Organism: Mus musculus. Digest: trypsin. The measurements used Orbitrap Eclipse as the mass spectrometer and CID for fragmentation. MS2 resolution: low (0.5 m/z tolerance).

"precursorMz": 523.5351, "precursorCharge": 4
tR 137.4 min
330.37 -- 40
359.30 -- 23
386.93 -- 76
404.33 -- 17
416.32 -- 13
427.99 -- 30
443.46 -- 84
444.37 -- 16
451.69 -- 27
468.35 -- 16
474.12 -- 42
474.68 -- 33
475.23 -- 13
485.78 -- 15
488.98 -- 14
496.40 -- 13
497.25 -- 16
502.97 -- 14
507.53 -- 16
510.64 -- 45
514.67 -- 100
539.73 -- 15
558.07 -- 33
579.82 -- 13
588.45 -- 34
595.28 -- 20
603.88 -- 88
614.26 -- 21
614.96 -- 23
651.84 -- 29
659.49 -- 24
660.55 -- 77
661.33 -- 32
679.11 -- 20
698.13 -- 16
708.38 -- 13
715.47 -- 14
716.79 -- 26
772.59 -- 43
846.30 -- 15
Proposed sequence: [+304.2071]-VIAALLQTMEDQGNQR [high]
Chemical formula: C82[13C]7H152N24[15N]2O29S | Error: -0.1 ppm | Bond coverage: 9 of 15 | Protein: Importin-5 (Ipo5, Q8BKC5) | Position in protein: 442-457 | Species: Mus musculus | Observed mass: 2090.111 Da | Order not fixed by the main ion series: I2-A3, D11-R16
Fragment matches: y10++ at 603.88; y11++ at 660.55; b5 at 772.59; b3 at 588.45; b8++ at 558.07; y12++ at 716.79; b4 at 659.49; y6++ at 359.30; b10-H2O++ at 679.11; b1 at 404.33; y9++ at 539.73; y7 at 846.30